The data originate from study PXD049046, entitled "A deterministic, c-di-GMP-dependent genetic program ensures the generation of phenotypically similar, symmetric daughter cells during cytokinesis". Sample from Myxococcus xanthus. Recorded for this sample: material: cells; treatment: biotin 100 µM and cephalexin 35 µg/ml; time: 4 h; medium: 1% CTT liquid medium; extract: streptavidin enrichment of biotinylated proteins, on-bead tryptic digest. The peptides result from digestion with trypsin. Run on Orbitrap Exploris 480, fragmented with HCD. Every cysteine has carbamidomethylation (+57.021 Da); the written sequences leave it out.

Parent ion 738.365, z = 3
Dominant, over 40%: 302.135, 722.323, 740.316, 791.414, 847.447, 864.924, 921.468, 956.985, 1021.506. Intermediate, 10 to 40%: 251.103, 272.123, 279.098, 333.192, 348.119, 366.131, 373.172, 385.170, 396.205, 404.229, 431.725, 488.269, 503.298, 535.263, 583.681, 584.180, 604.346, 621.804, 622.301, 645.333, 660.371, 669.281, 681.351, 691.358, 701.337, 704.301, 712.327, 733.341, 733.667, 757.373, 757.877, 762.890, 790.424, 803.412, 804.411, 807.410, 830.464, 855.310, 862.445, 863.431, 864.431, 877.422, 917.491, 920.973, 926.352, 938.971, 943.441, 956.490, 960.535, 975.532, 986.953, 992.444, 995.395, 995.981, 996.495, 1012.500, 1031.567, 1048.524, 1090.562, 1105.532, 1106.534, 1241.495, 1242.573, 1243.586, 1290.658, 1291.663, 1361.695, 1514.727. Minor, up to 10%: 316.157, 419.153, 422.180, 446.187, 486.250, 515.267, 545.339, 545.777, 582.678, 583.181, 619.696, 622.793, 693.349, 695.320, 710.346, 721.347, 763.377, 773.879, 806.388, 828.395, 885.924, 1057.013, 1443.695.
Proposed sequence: TAEALDVASLHLDADGVLSCR
Assignment confidence: 0.99
Other contenders: -
Chemical formula: C92H153N27O34S; Calculated monoisotopic mass: 2212.0794 Da; Matched intensity: 20%; Backbone bonds with an ion: 12 of 20; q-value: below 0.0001; Source protein: DUF1285 domain-containing protein (MXAN_1440, Q1DCC6); Species: Myxococcus xanthus
Explained peaks: 302.135: b3; 1090.562: b11-H2O; 1243.586: y11 isotope; 864.431: y16++; 992.444: y9; 373.172: b4; 1242.573: y11; 691.358: y6; 622.301: y11++ isotope; 1105.532: y10; 1012.500: y19-NH3++; 757.373: y14++; 877.422: y8; 621.804: y11++; 920.973: y17++; 956.490: y18++; 535.263: y4; 545.777: b11-H2O++; 422.180: y3; 806.388: y7; 486.250: b5
Likely interfering peptide: DKSDDMYASIDLAMDKIER (3+), giving 446.187: b4; 545.339: y4; 660.371: y5; 791.414: y6; 862.445: y7; 926.352: b8; 975.532: y8; 1241.495: b11